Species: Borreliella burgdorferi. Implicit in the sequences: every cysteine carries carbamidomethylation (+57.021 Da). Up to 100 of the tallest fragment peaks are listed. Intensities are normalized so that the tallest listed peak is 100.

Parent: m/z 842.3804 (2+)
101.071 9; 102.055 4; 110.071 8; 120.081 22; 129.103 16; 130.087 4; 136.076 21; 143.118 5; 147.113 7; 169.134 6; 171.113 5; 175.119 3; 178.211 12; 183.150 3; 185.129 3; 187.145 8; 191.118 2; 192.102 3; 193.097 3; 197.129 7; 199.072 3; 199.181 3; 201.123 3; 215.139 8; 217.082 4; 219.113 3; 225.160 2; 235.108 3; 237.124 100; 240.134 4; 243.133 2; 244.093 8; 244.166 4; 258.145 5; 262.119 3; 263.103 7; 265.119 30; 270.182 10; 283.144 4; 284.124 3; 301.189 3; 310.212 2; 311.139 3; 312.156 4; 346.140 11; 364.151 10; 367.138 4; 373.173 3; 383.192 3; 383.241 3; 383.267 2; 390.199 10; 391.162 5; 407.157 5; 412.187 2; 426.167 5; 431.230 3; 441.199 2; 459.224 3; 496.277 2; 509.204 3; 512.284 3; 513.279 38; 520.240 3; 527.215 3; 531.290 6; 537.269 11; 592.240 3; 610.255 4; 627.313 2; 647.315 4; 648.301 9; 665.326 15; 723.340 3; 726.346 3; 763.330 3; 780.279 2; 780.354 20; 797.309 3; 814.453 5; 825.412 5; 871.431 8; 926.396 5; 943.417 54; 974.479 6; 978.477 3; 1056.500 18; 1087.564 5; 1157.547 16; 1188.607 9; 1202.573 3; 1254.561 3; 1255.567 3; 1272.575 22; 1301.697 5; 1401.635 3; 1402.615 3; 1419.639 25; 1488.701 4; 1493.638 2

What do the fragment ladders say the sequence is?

The precursor has m/z 842.3804 and charge 2+, which gives a neutral mass of 1682.746 Da.

The y ions, taken from the C-terminus, build up from water plus a proton (19.018):
y1 147.113: +128.095 = K
y3 390.199: +243.086 = perhaps D + Q, or E + N, or G + W (order unknown)
y4 537.269: +147.070 = F
y5 665.326: +128.057 = Q
y6 780.354: +115.028 = a gap consistent with D
y7 943.417: +163.063 = Y
y8 1056.500: +113.083 = L/I
y9 1157.547: +101.047 = T
y10 1272.575: +115.028 = D
y11 1419.639: +147.064 = F
From the last y ion up to MH+: 264.11 = perhaps T + Y (order unknown)

The b series is read from the N-terminus and starts from a proton (1.007):
b2 265.119: +264.112 = perhaps T + Y (order unknown)
b3 412.187: +147.068 = F
b4 527.215: +115.028 = D

The steps fix [264.112 Da]FDTLY[115.028 Da]QF[243.086 Da]K, where a mass stands for residues that they leave open. Read L as L or I.

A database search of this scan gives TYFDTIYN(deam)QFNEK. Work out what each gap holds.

TY weighs 264.111, for the gap of 264.112.
N(deam) weighs 115.027, for the gap of 115.028.
NE weighs 243.086, for the gap of 243.086.
Whole peptide: calculated 1682.746 Da, measured 1682.746.

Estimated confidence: 0.99
Fragment ions:
m/z 101.07: imm(Q)
m/z 102.06: imm(E)
m/z 120.08: imm(F)
m/z 129.10: y1-H2O+
m/z 130.09: y1-NH3+
m/z 136.08: imm(Y)
m/z 147.11: y1+
m/z 187.15: internal TI-CO
m/z 197.13: internal TI-H2O
m/z 199.07: internal DT-H2O
m/z 215.14: internal TI
m/z 217.08: internal DT
m/z 235.11: internal FD-CO
m/z 237.12: a2+
m/z 244.09: internal N(deam)Q
m/z 258.15: y2-H2O+
m/z 262.12: internal FN
m/z 263.10: internal FD
m/z 265.12: b2+
m/z 283.14: internal YF-CO
m/z 311.14: internal YF
m/z 346.14: internal FDT-H2O
m/z 364.15: internal FDT
m/z 373.17: y3-NH3+
m/z 390.20: y3+
m/z 391.16: internal N(deam)QF
m/z 407.16: internal YN(deam)Q
m/z 412.19: b3+
m/z 426.17: internal YFD
m/z 509.20: b4-H2O+
m/z 520.24: y4-NH3+
m/z 527.22: b4+
m/z 537.27: y4+
m/z 610.26: b5-H2O+
m/z 647.32: y5-H2O+
m/z 648.30: y5-NH3+
m/z 665.33: y5+
m/z 723.34: b6-H2O+
m/z 763.33: y6-NH3+
m/z 780.35: y6+
m/z 926.40: y7-NH3+
m/z 943.42: y7+
m/z 1056.50: y8+
m/z 1157.55: y9+
m/z 1254.56: y10-H2O+
m/z 1255.57: y10-H2O+ isotope
m/z 1272.58: y10+
m/z 1401.64: y11-H2O+
m/z 1402.62: y11-NH3+
m/z 1419.64: y11+